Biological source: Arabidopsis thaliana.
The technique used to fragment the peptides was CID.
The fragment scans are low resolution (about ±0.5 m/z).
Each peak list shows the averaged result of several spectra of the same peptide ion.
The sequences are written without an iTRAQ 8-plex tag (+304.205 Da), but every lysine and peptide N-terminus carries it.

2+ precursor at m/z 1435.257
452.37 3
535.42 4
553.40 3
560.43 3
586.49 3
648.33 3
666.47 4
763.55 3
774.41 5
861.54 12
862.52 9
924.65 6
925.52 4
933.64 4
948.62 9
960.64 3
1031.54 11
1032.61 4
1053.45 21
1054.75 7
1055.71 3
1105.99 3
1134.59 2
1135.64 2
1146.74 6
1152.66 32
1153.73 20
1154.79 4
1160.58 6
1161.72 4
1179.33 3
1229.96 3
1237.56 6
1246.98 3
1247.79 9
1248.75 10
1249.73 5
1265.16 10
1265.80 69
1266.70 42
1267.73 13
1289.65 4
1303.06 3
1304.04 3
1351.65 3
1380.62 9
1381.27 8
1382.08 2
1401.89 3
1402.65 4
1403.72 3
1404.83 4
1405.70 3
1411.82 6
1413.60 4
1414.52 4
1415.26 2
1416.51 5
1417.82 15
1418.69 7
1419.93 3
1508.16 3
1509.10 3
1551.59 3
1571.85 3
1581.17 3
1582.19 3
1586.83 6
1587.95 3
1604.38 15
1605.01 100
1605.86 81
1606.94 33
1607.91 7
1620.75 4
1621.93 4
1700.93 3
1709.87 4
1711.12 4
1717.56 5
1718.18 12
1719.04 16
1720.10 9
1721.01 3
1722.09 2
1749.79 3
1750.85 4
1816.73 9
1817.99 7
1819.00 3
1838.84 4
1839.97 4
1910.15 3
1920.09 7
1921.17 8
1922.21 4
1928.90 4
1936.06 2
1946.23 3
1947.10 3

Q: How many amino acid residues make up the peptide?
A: Its length is 25 residues.

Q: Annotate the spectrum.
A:
  452.37 b1
  535.42 b2-H2O
  553.40 b2
  586.49 y6
  648.33 b3-H2O
  666.47 b3
  774.41 y8
  861.54 y9
  924.65 b6
  925.52 b6 isotope
  960.64 y10
  1031.54 y11
  1032.61 y11 isotope
  1053.45 b7
  1134.59 b8-H2O
  1135.64 b8-NH3
  1152.66 b8
  1153.73 b8 isotope
  1160.58 y12
  1161.72 y12 isotope
  1247.79 b9-H2O
  1248.75 b9-NH3
  1249.73 b9-NH3 isotope
  1265.80 b9
  1266.70 b9 isotope
  1289.65 y13
  1586.83 y16-H2O
  1605.01 y16
  1605.86 y16 isotope
  1700.93 y17-NH3
  1709.87 b13
  1718.18 y17
  1719.04 y17 isotope
  1816.73 y18
  1838.84 b14
  1839.97 b14 isotope
  1910.15 b15

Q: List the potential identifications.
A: FTLGSNEVIPAFEEAVSGMALGGIR
Assignment confidence: near certain

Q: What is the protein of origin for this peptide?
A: Peptidyl-prolyl cis-trans isomerase FKBP19, chloroplastic (FKBP19, Q9LYR5), residues 175 to 199.

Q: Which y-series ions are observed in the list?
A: y6, y8, y9, y10, y11, y12, y13, y16, y17 and y18.

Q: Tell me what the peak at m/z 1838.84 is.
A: It is b14 at m/z 1838.84: the first 14 residues (FTLGSNEVIPAFEE), charge 1+.

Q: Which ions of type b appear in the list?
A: b1, b2, b3, b6, b7, b8, b9, b13, b14 and b15.